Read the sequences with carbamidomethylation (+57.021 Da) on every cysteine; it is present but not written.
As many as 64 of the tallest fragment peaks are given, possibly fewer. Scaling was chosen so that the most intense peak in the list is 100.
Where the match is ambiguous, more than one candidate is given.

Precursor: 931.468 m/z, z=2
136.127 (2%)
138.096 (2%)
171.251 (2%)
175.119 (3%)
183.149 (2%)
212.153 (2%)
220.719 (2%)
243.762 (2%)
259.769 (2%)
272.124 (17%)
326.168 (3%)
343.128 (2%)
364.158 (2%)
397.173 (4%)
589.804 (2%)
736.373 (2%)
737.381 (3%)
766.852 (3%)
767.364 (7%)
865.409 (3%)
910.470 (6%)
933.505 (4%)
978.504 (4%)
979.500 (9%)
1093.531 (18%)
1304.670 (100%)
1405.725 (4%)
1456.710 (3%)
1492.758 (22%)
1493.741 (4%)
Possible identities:
1. GDVVSTPLDLEQAQYAR - 0.90
Modifications: none | Chemical formula: C80H128N22O29 | Calculated monoisotopic mass: 1860.9218 Da | Share of listed intensity explained: 26% | Cleavages seen: 6 of 16 | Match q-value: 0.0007 | Protein: Myosin-IB isoform X1 (LOC113492074, A0A7E5VA48) | Protein's organism: Trichoplusia ni | Measured neutral mass: 1860.921 Da | Order not shown by the fragments: G1-V3, V4-L8, Q12-A16
Matched peaks: 1093.531 y9; 272.124 b3; 979.500 b10-H2O; 978.504 y8; 175.119 y1; 737.381 y13-H2O++; 865.409 y7; 326.168 internal-PLD; 736.373 y6

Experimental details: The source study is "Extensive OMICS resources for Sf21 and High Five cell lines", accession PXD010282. Organisms in this study: Spodoptera frugiperda and Trichoplusia ni. Recorded for this sample: strain: High Five; material: cells; extract: tryptic peptides, high pH reversed-phase prefractionated; method: MaxQuant Andromeda peak list, HCD FTMS. Digestion protease: trypsin. Peaks come from MaxQuant's processed lists, in which most multiply charged fragments are given as 1+.